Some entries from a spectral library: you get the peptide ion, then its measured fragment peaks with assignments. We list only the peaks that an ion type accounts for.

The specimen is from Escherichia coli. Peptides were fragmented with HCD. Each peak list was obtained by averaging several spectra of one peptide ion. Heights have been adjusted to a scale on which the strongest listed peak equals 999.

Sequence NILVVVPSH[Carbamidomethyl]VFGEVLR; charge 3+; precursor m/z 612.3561
171.150|185 = internal VV-CO
175.121|175 = y1+
197.129|54 = internal VP
199.146|179 = internal VV
200.141|999 = a2+
228.136|417 = b2+
312.229|207 = internal LVV
313.229|44 = a3+
341.222|222 = b3+
387.273|63 = y3+
507.276|53 = y8++
573.341|64 = y5+
599.330|166 = y10++
720.409|190 = y6+
819.474|102 = y7+
1013.568|55 = y8+
1100.590|73 = y9+
1197.647|431 = y10+
Probability: 99%